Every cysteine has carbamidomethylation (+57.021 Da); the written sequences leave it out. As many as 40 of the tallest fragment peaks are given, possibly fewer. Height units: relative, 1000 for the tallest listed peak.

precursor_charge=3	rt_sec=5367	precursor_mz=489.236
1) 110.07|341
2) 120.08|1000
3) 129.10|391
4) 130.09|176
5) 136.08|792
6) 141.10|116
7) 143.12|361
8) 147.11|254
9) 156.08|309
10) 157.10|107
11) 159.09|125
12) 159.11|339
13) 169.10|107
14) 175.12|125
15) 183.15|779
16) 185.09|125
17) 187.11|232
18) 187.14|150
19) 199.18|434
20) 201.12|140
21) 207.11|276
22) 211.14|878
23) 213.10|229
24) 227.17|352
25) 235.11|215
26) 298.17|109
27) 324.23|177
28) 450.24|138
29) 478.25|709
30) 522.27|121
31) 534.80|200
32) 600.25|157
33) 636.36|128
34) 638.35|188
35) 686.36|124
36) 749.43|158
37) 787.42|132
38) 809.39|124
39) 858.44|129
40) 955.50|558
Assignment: YKQEIGFSNWGH, strong
Formula: C68H92N18O19
Share of listed intensity explained: 26%
Backbone bonds with an ion: 3 of 11
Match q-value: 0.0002
Species: Mus musculus
Residues whose order the peaks leave open: Y1-F7, S8-W10
Peak assignments: {"110.07": "H immonium", "120.08": "F immonium", "136.08": "Y immonium", "156.08": "y_1", "159.09": "W immonium", "213.10": "y_2", "600.25": "y_5"}
Probably mixed in: VSPLLPATHVTMAK [z=3] - y_1 147.11, b_2 187.11, y_4 450.24, y_6 686.36, y_7 787.42, y_8 858.44, y_9 955.50

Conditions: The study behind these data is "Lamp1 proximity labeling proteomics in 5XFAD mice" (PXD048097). This one is from Mus musculus. Recorded for this sample: treatment: proximity labeling with Lamp1 bait. The digest was prepared with trypsin. Setup: Q Exactive, HCD.